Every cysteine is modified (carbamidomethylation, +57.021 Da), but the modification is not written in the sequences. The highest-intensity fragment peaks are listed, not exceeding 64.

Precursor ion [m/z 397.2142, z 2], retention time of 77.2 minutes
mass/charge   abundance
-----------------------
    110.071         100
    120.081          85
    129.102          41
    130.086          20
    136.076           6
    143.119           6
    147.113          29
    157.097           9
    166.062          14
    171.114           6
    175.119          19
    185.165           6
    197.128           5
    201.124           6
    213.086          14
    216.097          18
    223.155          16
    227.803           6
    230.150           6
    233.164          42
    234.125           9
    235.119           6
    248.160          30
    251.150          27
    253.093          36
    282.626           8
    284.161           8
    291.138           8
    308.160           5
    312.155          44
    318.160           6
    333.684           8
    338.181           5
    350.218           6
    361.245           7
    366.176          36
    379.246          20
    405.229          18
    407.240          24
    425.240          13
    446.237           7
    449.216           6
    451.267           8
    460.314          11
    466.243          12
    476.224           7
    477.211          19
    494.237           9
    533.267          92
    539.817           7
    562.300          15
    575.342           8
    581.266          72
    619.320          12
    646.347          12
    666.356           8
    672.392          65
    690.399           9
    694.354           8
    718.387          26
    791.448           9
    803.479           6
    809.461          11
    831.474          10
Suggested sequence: VGVYNNK
Estimated confidence: 70%
Precursor neutral mass: 792.414 Da
Identified fragments: 129.102 (a2); 130.086 (y1-17); 136.076 (imm(Y)); 147.113 (y1); 157.097 (b2); 533.267 (b5); 694.354 (y6)
Probably co-isolated: LGVLHPDVITK/3 at m/z 397.91, with 171.114 (b2); 248.160 (y2); 361.245 (y3); 460.314 (y4); 575.342 (y5); 672.392 (y6); 831.474 (b8)

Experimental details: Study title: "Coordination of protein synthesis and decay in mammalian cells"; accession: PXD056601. Organism(s): Mus musculus. Cleaved with trypsin. Acquisition: HCD on Orbitrap Exploris 480.